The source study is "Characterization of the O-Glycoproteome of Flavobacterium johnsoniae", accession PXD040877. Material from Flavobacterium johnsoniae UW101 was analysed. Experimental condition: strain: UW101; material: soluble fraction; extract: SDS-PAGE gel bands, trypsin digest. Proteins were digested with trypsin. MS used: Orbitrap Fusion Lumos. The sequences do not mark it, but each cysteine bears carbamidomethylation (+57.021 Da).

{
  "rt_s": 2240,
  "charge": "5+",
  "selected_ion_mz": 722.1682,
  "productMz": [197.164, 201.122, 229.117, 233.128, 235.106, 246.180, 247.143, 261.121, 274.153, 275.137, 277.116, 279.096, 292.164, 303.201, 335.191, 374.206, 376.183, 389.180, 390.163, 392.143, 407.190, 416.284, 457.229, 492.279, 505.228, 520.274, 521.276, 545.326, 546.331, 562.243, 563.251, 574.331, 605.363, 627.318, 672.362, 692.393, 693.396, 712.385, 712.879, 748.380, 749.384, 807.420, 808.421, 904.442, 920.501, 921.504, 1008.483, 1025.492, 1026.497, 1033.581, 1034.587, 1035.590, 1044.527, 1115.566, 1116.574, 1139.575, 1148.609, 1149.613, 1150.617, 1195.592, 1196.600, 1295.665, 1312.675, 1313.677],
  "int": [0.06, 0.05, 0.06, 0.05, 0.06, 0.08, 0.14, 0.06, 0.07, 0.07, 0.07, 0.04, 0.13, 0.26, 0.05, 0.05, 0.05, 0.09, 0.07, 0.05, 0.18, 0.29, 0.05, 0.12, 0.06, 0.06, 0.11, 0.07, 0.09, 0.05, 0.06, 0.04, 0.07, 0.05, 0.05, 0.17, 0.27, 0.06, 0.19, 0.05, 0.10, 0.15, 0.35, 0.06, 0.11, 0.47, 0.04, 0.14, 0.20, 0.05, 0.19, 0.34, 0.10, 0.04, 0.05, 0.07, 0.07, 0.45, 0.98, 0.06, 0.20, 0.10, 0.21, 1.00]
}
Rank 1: KIQGFKDFFEPYLVHSFTIGHAGSDISHLTSK
Chance of being right: 60%
Close rivals: anything else (40%)
Precursor neutral mass: 3605.805 Da
Peaks accounted for:
1149.61: b19 2+
807.42: b13 2+
1044.53: y10
335.19: y3
672.36: y6
1116.57: y11 isotope
574.33: b5
1115.57: y11